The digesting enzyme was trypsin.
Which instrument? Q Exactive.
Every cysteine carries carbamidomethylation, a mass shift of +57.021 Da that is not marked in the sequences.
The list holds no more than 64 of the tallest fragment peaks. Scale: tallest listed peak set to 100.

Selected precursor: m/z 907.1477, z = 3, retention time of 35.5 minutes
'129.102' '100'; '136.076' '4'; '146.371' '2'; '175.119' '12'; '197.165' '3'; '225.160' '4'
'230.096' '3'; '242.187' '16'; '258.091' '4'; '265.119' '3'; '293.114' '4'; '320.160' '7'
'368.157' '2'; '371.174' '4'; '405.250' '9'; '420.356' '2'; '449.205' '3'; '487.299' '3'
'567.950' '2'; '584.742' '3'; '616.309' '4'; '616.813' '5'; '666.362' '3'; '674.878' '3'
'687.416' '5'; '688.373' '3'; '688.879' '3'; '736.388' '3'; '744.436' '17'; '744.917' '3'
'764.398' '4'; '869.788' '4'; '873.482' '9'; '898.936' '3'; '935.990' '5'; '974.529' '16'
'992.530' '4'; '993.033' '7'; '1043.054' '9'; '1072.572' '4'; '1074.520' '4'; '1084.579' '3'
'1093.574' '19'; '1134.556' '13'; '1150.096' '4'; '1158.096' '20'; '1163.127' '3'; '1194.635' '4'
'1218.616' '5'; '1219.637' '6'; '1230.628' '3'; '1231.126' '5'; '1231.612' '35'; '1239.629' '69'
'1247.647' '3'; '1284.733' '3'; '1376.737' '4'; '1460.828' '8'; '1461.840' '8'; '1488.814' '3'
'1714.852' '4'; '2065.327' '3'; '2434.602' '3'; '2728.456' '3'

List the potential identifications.
* LKYETTIRPICLPCTEGSIQALR: 99%

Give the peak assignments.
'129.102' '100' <?>; '136.076' '4' <imm Y>; '146.371' '2' <?>; '175.119' '12' <y1>; '197.165' '3' <?>; '225.160' '4' <b2-NH3>
'230.096' '3' <internal-PC-CO>; '242.187' '16' <b2>; '258.091' '4' <internal-PC>; '265.119' '3' <internal-YE-CO>; '293.114' '4' <internal-YE>; '320.160' '7' <?>
'368.157' '2' <?>; '371.174' '4' <internal-PIC>; '405.250' '9' <b3>; '420.356' '2' <?>; '449.205' '3' <?>; '487.299' '3' <y4>
'567.950' '2' <?>; '584.742' '3' <?>; '616.309' '4' <y11++>; '616.813' '5' <y11++ iso1>; '666.362' '3' <?>; '674.878' '3' <?>
'687.416' '5' <y6>; '688.373' '3' <b11++>; '688.879' '3' <b11++ iso1>; '736.388' '3' <b6>; '744.436' '17' <y7>; '744.917' '3' <b12++>
'764.398' '4' <?>; '869.788' '4' <?>; '873.482' '9' <y8>; '898.936' '3' <?>; '935.990' '5' <y16++>; '974.529' '16' <y9>
'992.530' '4' <y17++>; '993.033' '7' <y17++ iso1>; '1043.054' '9' <y18++>; '1072.572' '4' <?>; '1074.520' '4' <?>; '1084.579' '3' <y19-H2O++>
'1093.574' '19' <y19++>; '1134.556' '13' <y10>; '1150.096' '4' <?>; '1158.096' '20' <y20++>; '1163.127' '3' <?>; '1194.635' '4' <?>
'1218.616' '5' <?>; '1219.637' '6' <?>; '1230.628' '3' <y21-H2O++>; '1231.126' '5' <y21-NH3++>; '1231.612' '35' <y11>; '1239.629' '69' <y21++>
'1247.647' '3' <?>; '1284.733' '3' <?>; '1376.737' '4' <?>; '1460.828' '8' <a12>; '1461.840' '8' <a12 iso1>; '1488.814' '3' <b12>
'1714.852' '4' <y15>; '2065.327' '3' <?>; '2434.602' '3' <?>; '2728.456' '3' <?>

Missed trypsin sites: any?
The number of missed sites is 1: after K2.